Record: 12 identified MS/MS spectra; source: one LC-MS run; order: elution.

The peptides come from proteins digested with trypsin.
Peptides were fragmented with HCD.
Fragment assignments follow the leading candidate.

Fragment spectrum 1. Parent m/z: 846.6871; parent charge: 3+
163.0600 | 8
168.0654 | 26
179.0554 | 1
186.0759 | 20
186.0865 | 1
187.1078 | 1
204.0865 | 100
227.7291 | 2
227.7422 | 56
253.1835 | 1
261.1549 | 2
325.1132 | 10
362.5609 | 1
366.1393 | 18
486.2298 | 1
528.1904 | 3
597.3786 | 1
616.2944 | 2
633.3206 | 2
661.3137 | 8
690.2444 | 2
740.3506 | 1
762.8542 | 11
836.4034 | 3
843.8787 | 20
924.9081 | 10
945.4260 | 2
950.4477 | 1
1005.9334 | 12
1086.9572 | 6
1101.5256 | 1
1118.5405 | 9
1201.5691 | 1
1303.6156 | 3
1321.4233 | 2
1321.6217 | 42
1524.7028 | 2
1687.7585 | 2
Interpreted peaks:
- y(2) +NK, 261.1549
- y(6), 633.3206
- b(2) +VS, 187.1078
- b(5) +GQN, 486.2298
- y(6)-NH3, 616.2944
- ox HexNAc-2H2O, 168.0654
- ox HexNAc-H2O, 186.0759
- ox HexNAc, 204.0865
- ox HexHexNAc, 366.1393
- ox Hex2HexNAc, 528.1904
- Y1^2, 661.3137
- Y2^2, 762.8542
- Y3^2, 843.8787
- Y4^2, 924.9081
- Y5^2, 1005.9334
- Y0, 1118.5405
- Y1, 1321.6217
- Y2, 1524.7028
- int GQ, 186.0865
Interpretation: VSGQNPTSSN[Glycan:HexNAc3Hex5]K
Assignment confidence: fairly high
Other contenders: n/a

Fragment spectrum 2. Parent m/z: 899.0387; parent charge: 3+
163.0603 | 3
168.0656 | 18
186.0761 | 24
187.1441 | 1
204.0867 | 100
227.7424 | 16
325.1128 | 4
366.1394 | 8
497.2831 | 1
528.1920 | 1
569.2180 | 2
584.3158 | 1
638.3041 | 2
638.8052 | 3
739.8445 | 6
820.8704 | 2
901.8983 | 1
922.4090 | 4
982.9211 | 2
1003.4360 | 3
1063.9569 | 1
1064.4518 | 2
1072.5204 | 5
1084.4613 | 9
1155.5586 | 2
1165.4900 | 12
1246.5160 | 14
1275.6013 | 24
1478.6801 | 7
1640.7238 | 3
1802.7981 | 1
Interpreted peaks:
- y(5), 497.2831
- y(6) +S, 584.3158
- a(2), 187.1441
- ox HexNAc-2H2O, 168.0656
- ox HexNAc-H2O, 186.0761
- ox HexNAc, 204.0867
- ox HexHexNAc, 366.1394
- ox Hex2HexNAc, 528.1920
- Y1^2, 638.3041
- Y2^2, 739.8445
- Y3^2, 820.8704
- Y4^2, 901.8983
- Y5^2, 982.9211
- Y0, 1072.5204
- Y1, 1275.6013
- Y2, 1478.6801
- Y3, 1640.7238
- Y4, 1802.7981
- Y1^2 isotope, 638.8052
Interpretation: TLN[Glycan:HexNAc4Hex5]C[Carbamidomethyl]SGGHVK
Assignment confidence: fairly high
Other contenders: n/a

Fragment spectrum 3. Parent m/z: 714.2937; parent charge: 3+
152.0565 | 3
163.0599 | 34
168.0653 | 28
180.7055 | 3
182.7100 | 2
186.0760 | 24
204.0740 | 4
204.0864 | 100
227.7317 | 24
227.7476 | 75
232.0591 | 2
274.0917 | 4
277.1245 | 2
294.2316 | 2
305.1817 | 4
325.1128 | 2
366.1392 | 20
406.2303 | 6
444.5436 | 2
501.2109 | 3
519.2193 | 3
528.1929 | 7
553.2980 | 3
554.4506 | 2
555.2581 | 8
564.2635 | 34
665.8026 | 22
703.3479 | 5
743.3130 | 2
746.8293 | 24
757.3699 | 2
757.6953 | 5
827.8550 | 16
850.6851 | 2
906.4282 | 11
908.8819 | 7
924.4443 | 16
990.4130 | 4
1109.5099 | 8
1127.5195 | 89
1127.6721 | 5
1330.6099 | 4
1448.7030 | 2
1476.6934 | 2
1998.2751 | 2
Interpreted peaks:
- y(3) +SAK, 305.1817
- y(4) +T, 406.2303
- y(5) +F, 553.2980
- b(4), 519.2193
- b(4)-H2O, 501.2109
- ox HexNAc-2H2O, 168.0653
- ox HexNAc-H2O, 186.0760
- ox HexNAc, 204.0864
- ox HexHexNAc, 366.1392
- ox Hex2HexNAc, 528.1929
- Y1^2, 564.2635
- Y2^2, 665.8026
- Y3^2, 746.8293
- Y4^2, 827.8550
- Y5^2, 908.8819
- Y0, 924.4443
- Y1, 1127.5195
- Y2, 1330.6099
Interpretation: EQN[Glycan:HexNAc2Hex5]FTSAK
Assignment confidence: fairly high
Other contenders: n/a

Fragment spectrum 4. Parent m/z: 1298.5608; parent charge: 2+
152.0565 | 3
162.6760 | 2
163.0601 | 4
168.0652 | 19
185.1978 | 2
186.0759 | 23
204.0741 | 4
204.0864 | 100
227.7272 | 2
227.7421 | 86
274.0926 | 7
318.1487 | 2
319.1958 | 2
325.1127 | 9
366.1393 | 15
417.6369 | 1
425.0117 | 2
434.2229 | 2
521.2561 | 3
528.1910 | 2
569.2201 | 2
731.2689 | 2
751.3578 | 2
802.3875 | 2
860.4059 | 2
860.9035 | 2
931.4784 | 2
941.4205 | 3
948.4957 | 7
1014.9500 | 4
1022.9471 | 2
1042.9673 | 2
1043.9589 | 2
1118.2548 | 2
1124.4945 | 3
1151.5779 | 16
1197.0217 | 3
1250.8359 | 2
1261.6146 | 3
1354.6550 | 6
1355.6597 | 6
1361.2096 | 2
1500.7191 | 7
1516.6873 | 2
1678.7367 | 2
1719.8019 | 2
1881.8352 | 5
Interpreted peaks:
- y(3) +ATK, 319.1958
- y(4) +D, 434.2229
- y(5) +S, 521.2561
- b(8), 802.3875
- ox HexNAc-2H2O, 168.0652
- ox HexNAc-H2O, 186.0759
- ox HexNAc, 204.0864
- ox HexHexNAc, 366.1393
- ox Hex2HexNAc, 528.1910
- Y0, 948.4957
- Y1, 1151.5779
- Y2, 1354.6550
- Y2+Fuc, 1500.7191
- Y3, 1516.6873
- Y4, 1678.7367
- Y2 isotope, 1355.6597
Interpretation: ITN[Glycan:HexNAc5Hex3Fuc1]VSDATK
Assignment confidence: fairly high
Other contenders: n/a

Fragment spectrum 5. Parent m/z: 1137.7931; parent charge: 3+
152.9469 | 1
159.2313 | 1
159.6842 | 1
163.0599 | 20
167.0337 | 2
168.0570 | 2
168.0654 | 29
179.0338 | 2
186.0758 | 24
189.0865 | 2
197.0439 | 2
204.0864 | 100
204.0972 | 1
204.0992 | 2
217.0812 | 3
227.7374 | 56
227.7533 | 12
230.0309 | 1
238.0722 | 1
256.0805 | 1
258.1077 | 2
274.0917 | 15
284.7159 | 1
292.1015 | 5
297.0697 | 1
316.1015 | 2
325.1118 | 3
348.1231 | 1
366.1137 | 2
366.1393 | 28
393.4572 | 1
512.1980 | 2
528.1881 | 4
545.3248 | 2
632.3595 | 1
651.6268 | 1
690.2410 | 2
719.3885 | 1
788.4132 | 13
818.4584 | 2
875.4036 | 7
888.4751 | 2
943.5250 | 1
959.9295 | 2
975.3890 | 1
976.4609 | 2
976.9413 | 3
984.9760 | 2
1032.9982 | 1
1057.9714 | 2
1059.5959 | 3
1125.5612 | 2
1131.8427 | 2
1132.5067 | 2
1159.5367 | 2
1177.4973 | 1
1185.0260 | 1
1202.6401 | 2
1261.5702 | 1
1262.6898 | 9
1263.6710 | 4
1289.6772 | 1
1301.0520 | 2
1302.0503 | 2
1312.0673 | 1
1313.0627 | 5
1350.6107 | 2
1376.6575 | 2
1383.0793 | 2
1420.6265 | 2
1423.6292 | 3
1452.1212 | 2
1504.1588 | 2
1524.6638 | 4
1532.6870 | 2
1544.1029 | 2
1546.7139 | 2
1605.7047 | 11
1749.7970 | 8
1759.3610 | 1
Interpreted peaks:
- y(5), 545.3248
- y(6) +S, 632.3595
- y(7) +S, 719.3885
- y(8) +V, 818.4584
- y(10) +C[Carbamidomethyl]F, 1125.5612
- ox HexNAc-2H2O, 168.0654
- ox HexNAc-H2O, 186.0758
- ox HexNAc, 204.0864
- ox HexHexNAc, 366.1393
- ox Hex2HexNAc, 528.1881
- Y2^3, 651.6268
- Y1^2, 875.4036
- Y2^2, 976.9413
- Y3^2, 1057.9714
- Y0, 1546.7139
- Y1, 1749.7970
Interpretation: GNYSC[Carbamidomethyl]FVSSPSITK carrying about 1865 Da of N-glycan of unsettled composition
Assignment confidence: fairly high
Other contenders: n/a

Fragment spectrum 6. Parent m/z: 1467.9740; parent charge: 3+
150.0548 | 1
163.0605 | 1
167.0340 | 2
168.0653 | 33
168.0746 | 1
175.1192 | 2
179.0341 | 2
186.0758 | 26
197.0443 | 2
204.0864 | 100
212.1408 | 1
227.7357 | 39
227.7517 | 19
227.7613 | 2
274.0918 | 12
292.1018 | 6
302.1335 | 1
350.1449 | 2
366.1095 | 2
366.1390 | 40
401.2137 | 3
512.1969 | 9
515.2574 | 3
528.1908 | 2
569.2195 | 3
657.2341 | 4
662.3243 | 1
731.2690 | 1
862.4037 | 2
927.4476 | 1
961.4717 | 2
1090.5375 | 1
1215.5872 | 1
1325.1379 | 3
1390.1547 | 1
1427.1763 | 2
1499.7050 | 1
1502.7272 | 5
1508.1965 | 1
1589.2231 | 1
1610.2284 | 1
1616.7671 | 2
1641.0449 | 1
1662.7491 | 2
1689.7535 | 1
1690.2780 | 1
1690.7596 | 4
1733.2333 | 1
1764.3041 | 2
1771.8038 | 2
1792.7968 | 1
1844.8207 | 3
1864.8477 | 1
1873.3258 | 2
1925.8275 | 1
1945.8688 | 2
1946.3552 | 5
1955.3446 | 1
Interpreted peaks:
- y(1) +R, 175.1192
- y(3) +PE, 401.2137
- y(4) +N, 515.2574
- y(5) +F, 662.3243
- y(7) +AE, 862.4037
- y(8) +V, 961.4717
- y(13), 1502.7272
- y(14) +N, 1616.7671
- b(3) +SDV, 302.1335
- b(9)-NH3, 927.4476
- ox HexNAc-2H2O, 168.0653
- ox HexNAc-H2O, 186.0758
- ox HexNAc, 204.0864
- ox HexHexNAc, 366.1390
- ox HexHexNAcFuc, 512.1969
- ox Hex2HexNAc, 528.1908
- Y1^2, 1325.1379
- Y2+Fuc^2, 1499.7050
Interpretation: SDVLNTSLNPTSQQVAEFNPER carrying about 1956 Da of N-glycan of unsettled composition
Assignment confidence: fairly high
Other contenders: n/a

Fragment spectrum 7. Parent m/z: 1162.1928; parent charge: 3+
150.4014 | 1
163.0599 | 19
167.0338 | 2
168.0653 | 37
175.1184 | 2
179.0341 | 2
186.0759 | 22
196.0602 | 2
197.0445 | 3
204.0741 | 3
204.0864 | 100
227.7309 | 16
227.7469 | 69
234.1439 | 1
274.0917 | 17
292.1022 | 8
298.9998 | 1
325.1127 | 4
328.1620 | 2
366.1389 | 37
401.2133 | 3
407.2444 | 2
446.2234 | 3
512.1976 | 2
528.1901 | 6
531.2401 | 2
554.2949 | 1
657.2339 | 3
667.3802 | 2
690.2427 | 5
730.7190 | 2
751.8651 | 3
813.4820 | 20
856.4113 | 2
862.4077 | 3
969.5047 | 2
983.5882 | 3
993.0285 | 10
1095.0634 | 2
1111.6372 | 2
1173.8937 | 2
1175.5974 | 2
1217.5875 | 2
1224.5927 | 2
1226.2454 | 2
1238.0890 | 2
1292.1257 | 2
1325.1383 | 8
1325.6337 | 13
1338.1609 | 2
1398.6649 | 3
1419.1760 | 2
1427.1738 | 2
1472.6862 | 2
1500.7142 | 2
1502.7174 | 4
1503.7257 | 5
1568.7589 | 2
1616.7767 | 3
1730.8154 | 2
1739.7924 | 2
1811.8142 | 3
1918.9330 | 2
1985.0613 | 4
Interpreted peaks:
- y(9), 813.4820
- y(9)^2, 407.2444
- y(11) +GI, 983.5882
- y(12) +Q, 1111.6372
- b(3) +NNV, 328.1620
- b(8), 856.4113
- b(9) +I, 969.5047
- ox HexNAc-2H2O, 168.0653
- ox HexNAc-H2O, 186.0759
- ox HexNAc, 204.0864
- ox HexHexNAc, 366.1389
- ox Hex2HexNAc, 528.1901
- Y1^2, 993.0285
- Y3^2, 1175.5974
- Y1, 1985.0613
Interpretation: NNVTEIQGIPGAASGLIK with an N-glycan of about 1703 Da, composition not settled
Assignment confidence: fairly high
Other contenders: n/a

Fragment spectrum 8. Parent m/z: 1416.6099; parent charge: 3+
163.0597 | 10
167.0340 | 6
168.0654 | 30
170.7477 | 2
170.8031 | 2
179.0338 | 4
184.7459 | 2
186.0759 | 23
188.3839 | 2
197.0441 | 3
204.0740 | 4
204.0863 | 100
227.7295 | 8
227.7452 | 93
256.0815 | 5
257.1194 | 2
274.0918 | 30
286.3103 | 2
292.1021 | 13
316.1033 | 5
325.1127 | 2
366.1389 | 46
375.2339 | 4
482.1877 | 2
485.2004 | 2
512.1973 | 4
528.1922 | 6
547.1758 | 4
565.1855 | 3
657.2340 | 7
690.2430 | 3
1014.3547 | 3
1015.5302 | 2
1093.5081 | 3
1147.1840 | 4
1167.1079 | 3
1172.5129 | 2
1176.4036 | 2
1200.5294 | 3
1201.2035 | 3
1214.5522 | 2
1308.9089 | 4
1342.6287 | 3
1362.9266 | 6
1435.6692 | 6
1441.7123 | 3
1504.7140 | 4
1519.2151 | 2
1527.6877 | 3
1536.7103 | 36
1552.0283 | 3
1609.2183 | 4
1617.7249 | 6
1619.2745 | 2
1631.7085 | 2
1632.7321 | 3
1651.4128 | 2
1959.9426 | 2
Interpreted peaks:
- y(3) +LSR, 375.2339
- y(13), 1527.6877
- y(21)^2, 1214.5522
- b(11), 1172.5129
- b(13) +AV, 1342.6287
- b(14) +V, 1441.7123
- ox HexNAc-2H2O, 168.0654
- ox HexNAc-H2O, 186.0759
- ox HexNAc, 204.0863
- ox HexHexNAc, 366.1389
- ox Hex2HexNAc, 528.1922
- Y4^3, 1200.5294
- Y1^2, 1536.7103
Interpretation: GIASLTM[Oxidation]DTHEAVVGNYTC[Carbamidomethyl]EVTELSR, glycosylated (about 1378 Da of glycan, composition uncertain)
Assignment confidence: fairly high
Other contenders: n/a

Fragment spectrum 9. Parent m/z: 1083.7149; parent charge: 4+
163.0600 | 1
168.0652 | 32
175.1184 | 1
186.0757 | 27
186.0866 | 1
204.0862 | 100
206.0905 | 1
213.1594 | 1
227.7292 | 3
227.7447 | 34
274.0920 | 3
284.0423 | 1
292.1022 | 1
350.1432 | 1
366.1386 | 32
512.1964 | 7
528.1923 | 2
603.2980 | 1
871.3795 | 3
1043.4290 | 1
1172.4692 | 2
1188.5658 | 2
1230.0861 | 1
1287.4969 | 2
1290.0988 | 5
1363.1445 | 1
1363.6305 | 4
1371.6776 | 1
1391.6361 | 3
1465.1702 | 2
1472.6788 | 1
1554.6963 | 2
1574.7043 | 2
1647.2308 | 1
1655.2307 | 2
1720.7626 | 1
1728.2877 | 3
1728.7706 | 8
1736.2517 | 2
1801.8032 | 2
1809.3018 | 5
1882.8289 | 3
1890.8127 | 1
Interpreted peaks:
- y(1) +R, 175.1184
- y(6), 871.3795
- y(8) +GD, 1043.4290
- y(9) +E, 1172.4692
- y(10) +D, 1287.4969
- b(2) +VL, 213.1594
- ox HexNAc-2H2O, 168.0652
- ox HexNAc-H2O, 186.0757
- ox HexNAc, 204.0862
- ox HexHexNAc, 366.1386
- ox HexHexNAcFuc, 512.1964
- ox Hex2HexNAc, 528.1923
- Y0^2, 1188.5658
- Y1^2, 1290.0988
- Y2^2, 1391.6361
- Y3^2, 1472.6788
- int AN, 186.0866
Interpretation: VLTLANFTTKDEGDYMC[Carbamidomethyl]ELR with an N-glycan of about 1956 Da, composition not settled
Assignment confidence: fairly high
Other contenders: n/a

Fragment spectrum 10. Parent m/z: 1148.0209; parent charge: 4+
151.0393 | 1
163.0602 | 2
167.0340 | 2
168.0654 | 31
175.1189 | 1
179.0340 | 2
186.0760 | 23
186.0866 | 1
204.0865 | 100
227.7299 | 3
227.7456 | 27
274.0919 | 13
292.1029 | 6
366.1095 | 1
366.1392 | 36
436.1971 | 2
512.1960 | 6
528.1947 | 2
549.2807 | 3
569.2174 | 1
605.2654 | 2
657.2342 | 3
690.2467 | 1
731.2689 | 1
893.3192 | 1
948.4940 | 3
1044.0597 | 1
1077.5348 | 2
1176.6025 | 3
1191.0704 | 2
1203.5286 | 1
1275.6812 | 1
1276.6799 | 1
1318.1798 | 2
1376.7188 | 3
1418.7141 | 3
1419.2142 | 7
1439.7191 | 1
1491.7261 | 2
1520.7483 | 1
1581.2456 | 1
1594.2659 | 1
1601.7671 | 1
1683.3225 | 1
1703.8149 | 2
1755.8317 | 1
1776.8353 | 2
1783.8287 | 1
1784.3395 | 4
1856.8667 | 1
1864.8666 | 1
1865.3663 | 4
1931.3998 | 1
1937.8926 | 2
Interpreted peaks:
- y(1) +R, 175.1189
- y(3) +TC[Carbamidomethyl], 436.1971
- y(4) +L, 549.2807
- y(9), 948.4940
- y(10) +E, 1077.5348
- y(11) +V, 1176.6025
- y(12) +V, 1275.6812
- y(13) +T, 1376.7188
- b(6), 605.2654
- b(14)-H2O, 1439.7191
- ox HexNAc-2H2O, 168.0654
- ox HexNAc-H2O, 186.0760
- ox HexNAc, 204.0865
- ox HexHexNAc, 366.1392
- ox HexHexNAcFuc, 512.1960
- ox Hex2HexNAc, 528.1947
- Y1^2, 1418.7141
- Y1+Fuc^2, 1491.7261
- int QG, 186.0866
- y(12) isotope, 1276.6799
- Y1^2 isotope, 1419.2142
Interpretation: GSQGQFPLTQNVTVVEGGTAILTC[Carbamidomethyl]R, glycosylated (about 1956 Da of glycan, composition uncertain)
Assignment confidence: fairly high
Other contenders: n/a

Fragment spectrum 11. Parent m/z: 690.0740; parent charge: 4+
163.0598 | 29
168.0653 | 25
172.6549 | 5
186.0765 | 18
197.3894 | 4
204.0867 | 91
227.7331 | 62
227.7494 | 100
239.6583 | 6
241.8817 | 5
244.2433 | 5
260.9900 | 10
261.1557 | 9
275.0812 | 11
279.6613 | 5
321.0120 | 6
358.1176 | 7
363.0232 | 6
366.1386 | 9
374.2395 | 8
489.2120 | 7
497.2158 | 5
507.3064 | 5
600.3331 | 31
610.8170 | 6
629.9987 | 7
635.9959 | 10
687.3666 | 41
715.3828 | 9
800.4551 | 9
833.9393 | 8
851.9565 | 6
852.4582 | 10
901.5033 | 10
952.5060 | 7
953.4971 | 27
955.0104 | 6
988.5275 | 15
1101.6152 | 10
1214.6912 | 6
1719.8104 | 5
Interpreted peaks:
- y(3) +GGK, 261.1557
- y(4) +L, 374.2395
- y(6) +PE, 600.3331
- y(7) +S, 687.3666
- y(8) +L, 800.4551
- y(9) +T, 901.5033
- y(10) +S, 988.5275
- y(11) +L, 1101.6152
- y(12) +L, 1214.6912
- b(2) +NC[Carbamidomethyl], 275.0812
- b(4) +TL, 489.2120
- b(6) +LL, 715.3828
- b(3)-H2O, 358.1176
- ox HexNAc-2H2O, 168.0653
- ox HexNAc-H2O, 186.0765
- ox HexNAc, 204.0867
- ox HexHexNAc, 366.1386
- Y1^3, 635.9959
- Y0^2, 851.9565
- Y1^2, 953.4971
- Y0^2 isotope, 852.4582
Interpretation: N[Glycan:HexNAc2Hex4]C[Carbamidomethyl]TLLLSTLSPELGGK
Assignment confidence: fairly high
Other contenders: n/a

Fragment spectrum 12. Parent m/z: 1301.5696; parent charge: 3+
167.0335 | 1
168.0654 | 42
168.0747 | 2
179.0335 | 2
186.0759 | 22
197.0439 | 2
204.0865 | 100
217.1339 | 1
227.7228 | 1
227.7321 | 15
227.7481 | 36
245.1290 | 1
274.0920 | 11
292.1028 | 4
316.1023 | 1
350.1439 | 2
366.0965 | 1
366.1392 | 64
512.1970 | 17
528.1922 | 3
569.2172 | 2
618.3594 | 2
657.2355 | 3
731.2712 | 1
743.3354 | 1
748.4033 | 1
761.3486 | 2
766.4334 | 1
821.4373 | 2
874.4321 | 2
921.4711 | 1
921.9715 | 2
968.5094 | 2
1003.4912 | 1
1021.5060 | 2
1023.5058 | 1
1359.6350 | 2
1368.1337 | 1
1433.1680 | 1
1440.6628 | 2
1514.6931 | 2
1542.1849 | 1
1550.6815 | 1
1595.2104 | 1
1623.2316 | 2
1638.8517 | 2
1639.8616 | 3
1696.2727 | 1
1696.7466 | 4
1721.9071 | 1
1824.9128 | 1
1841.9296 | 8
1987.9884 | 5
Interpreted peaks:
- y(5), 618.3594
- b(7), 761.3486
- b(8) +I, 874.4321
- b(9) +F, 1021.5060
- y(6)-NH3, 748.4033
- b(7)-H2O, 743.3354
- b(9)-H2O, 1003.4912
- ox HexNAc-2H2O, 168.0654
- ox HexNAc-H2O, 186.0759
- ox HexNAc, 204.0865
- ox NeuAc-H2O, 274.0920
- ox NeuAc, 292.1028
- ox HexHexNAc, 366.1392
- ox HexHexNAcFuc, 512.1970
- ox Hex2HexNAc, 528.1922
- ox HexHexNAcNeuAc, 657.2355
- Y1^2, 921.4711
- Y0, 1638.8517
- Y1, 1841.9296
- Y1+Fuc, 1987.9884
- int FP-CO, 217.1339
- int FP, 245.1290
- Y1^2 isotope, 921.9715
- Y0 isotope, 1639.8616
Interpretation: MTQESALIFPFLN[Glycan:HexNAc5Hex5Fuc1NeuAc1]K isolated at M+1
Assignment confidence: fairly high
Other contenders: n/a